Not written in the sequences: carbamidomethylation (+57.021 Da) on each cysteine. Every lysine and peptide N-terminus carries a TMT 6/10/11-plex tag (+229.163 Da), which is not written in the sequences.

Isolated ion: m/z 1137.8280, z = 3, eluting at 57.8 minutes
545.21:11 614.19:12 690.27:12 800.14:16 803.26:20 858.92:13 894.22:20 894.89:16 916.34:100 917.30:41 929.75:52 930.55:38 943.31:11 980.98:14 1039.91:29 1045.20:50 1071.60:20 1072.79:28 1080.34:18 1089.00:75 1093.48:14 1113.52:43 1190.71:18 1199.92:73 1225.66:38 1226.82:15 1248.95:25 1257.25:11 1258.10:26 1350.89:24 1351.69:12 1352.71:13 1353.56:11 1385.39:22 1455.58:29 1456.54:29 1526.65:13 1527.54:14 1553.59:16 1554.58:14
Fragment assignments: y24(2+) or b22(2+) = 1199.92, b16(2+) = 929.75, y22-98(2+) = 1045.20, b9 = 1225.66, y14 = 1456.54, y15-98 = 1455.58, b25(2+) = 1350.89, b26-98(2+) = 1385.39, b5 = 803.26, b19(2+) = 1071.60, y15 = 1553.59, b15(2+) = 894.89, b9+i = 1226.82, y15+i = 1554.58, y20-98(2+) = 980.98, y27-18(2+) = 1352.71, y16-98 or b29-98(2+) = 1526.65, b14(2+) = 858.92, b4 = 690.27, y5 = 545.21
Interpretation: SDEELLPPDGAPEHAAPGEGAEDADS[Phospho]GPESR
Estimated confidence: 70%
Close rivals: SDEELLPPDGAPEHAAPGEGAEDADSGPES[Phospho]R 25%
These differ only in where the modification sits.
Protein's organism: Homo sapiens

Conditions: The sample derives from Homo sapiens. The study examines how short (3 h) amino acid withdrawal remodels the phosphoproteome of cytosolic and nuclear fractions of HEK293T cells. Fractionated samples from fed and starved cells were combined by TMT labelling, enriched for phosphopeptides and split into high-pH fractions. Conditions of this sample: strain: HEK293T; material: cells; extract: phosphopeptide enrichment (Fe-NTA); fraction: 2. Peptides were generated by digestion with trypsin. Recorded with CID fragmentation (instrument: Orbitrap Fusion Lumos). Fragments were measured at unit resolution, so match them within 0.5 m/z.